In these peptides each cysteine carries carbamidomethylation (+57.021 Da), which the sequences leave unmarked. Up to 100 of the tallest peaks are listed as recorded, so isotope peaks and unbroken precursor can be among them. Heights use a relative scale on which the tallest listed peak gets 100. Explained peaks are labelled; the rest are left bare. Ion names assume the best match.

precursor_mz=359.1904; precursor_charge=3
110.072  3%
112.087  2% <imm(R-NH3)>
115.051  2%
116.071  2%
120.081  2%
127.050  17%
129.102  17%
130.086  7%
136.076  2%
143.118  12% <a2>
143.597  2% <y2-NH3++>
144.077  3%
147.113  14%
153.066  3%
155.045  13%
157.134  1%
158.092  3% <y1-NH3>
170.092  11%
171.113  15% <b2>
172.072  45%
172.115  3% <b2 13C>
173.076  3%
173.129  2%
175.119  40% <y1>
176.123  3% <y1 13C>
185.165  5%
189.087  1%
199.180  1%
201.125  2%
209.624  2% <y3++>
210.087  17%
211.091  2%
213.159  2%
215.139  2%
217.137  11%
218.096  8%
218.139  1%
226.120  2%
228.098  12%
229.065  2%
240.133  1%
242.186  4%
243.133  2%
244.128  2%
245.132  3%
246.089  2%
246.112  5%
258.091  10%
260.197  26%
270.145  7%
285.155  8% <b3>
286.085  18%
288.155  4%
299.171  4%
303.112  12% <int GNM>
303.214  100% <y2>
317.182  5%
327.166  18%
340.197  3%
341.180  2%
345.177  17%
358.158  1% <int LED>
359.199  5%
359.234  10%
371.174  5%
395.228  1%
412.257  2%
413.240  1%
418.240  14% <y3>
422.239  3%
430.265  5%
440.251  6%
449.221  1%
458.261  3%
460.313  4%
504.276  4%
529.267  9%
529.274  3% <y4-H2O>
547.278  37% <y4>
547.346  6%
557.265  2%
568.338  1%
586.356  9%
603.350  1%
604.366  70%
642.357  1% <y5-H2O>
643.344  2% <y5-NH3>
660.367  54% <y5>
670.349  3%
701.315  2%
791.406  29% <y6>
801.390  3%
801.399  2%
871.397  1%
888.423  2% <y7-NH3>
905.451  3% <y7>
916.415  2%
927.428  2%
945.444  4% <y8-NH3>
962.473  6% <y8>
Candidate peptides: {"LGNMLEDKR": 0.99}
Modified residues: none
Calculated mass: 1074.5492 Da
Share of listed intensity explained: 41%

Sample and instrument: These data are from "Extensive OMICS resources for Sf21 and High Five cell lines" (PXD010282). Species in the dataset: Spodoptera frugiperda and Trichoplusia ni. The sample: strain: Sf21; material: cells; extract: tryptic peptides, high pH reversed-phase prefractionated; method: MaxQuant Andromeda peak list, HCD FTMS. Protease for the digest: trypsin. Fragment peaks have been charge-reduced to 1+ wherever their charge could be determined.